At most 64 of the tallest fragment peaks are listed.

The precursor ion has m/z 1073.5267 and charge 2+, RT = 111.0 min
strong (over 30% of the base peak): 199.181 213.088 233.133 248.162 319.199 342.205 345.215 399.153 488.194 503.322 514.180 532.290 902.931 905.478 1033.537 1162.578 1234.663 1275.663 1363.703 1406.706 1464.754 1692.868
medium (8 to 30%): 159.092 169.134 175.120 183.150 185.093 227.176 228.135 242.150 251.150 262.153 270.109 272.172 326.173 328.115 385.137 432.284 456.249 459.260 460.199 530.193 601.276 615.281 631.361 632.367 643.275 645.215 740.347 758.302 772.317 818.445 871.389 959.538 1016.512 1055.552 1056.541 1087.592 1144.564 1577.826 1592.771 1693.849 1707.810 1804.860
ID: LIDPDGEMLEQSWEAIATK
Estimated confidence: 99%
Formula: C94H148N22O33S | Precursor error: +4.1 ppm | Cleavages seen: 15 of 18 | Protein: Phosphoacetylglucosamine mutase (pgm, A0A1C9CW41) | Location: 80-98 | Observed mass: 2145.039 Da | Order taken from the database: G6-E7, T18-K19
Annotated peaks:
- 159.092: immonium W
- 185.093: int DP-CO
- 199.181: a2
- 213.088: int DP
- 227.176: b2
- 248.162: y2
- 270.109: int PDG
- 319.199: y3
- 326.173: int IDP
- 328.115: int DPD
- 342.205: b3
- 385.137: int DPDG
- 399.153: int PDGE
- 432.284: y4
- 503.322: y5
- 530.193: int PDGEM
- 632.367: y6
- 643.275: int PDGEML
- 740.347: b7
- 818.445: y7
- 871.389: b8
- 902.931: y16²⁺
- 905.478: y8
- 1016.512: y9-NH3
- 1033.537: y9
- 1144.564: y10-H2O
- 1162.578: y10
- 1275.663: y11
- 1406.706: y12
- 1592.771: y14
- 1707.810: y15
- 1804.860: y16

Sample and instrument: The sample material stems from Bombyx mori. Conditions of this sample: material: whole animal; time: pupa, day 3 post-pupation; stage: pupa. Proteins were cut into peptides with trypsin. Tandem mass spectra were obtained on Orbitrap Exploris 480 by means of HCD fragmentation.